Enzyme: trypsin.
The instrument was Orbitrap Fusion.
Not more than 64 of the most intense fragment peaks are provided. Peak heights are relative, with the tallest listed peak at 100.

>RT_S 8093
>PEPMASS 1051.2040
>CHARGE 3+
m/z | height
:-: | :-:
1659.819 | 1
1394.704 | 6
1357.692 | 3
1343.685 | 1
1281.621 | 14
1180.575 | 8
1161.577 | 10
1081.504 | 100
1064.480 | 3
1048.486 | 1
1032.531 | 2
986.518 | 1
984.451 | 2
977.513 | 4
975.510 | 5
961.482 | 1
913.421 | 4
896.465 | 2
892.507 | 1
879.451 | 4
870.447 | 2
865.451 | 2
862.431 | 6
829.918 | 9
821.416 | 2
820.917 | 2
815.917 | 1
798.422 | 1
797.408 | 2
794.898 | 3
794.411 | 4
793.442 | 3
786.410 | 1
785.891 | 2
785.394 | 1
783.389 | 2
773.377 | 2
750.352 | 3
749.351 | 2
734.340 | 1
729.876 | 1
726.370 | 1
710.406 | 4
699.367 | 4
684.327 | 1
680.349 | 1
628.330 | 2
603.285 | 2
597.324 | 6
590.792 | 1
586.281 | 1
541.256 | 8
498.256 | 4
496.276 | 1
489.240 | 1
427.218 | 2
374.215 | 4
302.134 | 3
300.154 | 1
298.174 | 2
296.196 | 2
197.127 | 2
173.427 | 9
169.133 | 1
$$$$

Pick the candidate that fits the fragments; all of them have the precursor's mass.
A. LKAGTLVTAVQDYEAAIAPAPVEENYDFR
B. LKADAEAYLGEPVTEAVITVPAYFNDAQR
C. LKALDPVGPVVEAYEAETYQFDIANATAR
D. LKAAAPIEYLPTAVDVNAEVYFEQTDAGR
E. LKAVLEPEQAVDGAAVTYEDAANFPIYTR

LKADAEAYLGEPVTEAVITVPAYFNDAQR, candidate B. b and y ions matched in the spectrum: 0 for A, 23 for B, 3 for C, 1 for D and 1 for E.

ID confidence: 0.99
Explained peaks:
m/z 374.215: y3+
m/z 489.240: y4+
m/z 603.285: y5+
m/z 750.352: y6+
m/z 913.421: y7+
m/z 984.451: y8+
m/z 1081.504: y9+
m/z 541.256: y9++
m/z 1180.575: y10+
m/z 590.792: y10++
m/z 1281.621: y11+
m/z 1394.704: y12+
m/z 628.330: b6+
m/z 699.367: b7+
m/z 862.431: b8+
m/z 975.510: b9+
m/z 1032.531: b10+
m/z 1161.577: b11+
m/z 1357.692: b13+
m/z 729.876: b14++
m/z 829.918: b16++
m/z 879.451: b17++
m/z 986.518: b19++
m/z 1064.480: y9-NH3+
m/z 296.196: b3-NH3+
m/z 785.394: b15-H2O++
m/z 785.891: b15-NH3++
m/z 820.917: b16-H2O++
m/z 870.447: b17-H2O++
m/z 977.513: b19-H2O++
m/z 169.133: PV-CO internal
m/z 197.127: PV internal
m/z 298.174: PVT internal
m/z 300.154: LGE internal
m/z 302.134: TEA internal
m/z 427.218: EPVT internal
m/z 498.256: PVTEA internal
m/z 597.324: PVTEAV internal
m/z 821.416: b16-H2O++ isotope